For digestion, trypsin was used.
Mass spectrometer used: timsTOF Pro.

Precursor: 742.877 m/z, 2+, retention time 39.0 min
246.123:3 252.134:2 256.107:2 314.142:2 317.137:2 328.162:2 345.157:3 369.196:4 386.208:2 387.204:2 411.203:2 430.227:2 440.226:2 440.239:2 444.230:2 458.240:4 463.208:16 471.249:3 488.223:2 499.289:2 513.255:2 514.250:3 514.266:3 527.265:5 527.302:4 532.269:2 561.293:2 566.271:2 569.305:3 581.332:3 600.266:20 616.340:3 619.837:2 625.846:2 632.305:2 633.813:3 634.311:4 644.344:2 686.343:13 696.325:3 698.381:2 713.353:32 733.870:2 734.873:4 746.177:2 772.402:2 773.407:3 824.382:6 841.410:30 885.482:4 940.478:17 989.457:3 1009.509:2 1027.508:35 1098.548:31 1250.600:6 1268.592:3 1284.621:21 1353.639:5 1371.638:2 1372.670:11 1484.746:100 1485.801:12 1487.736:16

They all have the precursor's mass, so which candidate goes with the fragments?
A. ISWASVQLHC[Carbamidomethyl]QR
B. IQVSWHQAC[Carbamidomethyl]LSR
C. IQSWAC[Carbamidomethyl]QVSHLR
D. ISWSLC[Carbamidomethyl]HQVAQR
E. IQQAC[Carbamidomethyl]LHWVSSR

Which one? A, ISWASVQLHC[Carbamidomethyl]QR.

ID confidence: high
Peak identities:
463.208 → y3
600.266 → y4
713.353 → y5
841.410 → y6
940.478 → y7
1027.508 → y8
514.266 → y8 2+
1098.548 → y9
1284.621 → y10
686.343 → y11 2+
387.204 → b3
458.240 → b4
644.344 → b6
772.402 → b7
885.482 → b8
696.325 → y5-NH3
824.382 → y6-NH3
1009.509 → y8-H2O
633.813 → y10-H2O 2+
634.311 → y10-NH3 2+
1353.639 → y11-H2O
369.196 → b3-H2O
440.226 → b4-H2O
527.265 → b5-H2O
733.870 → p-H2O 2+
1484.746 → p
345.157 → internal-SWA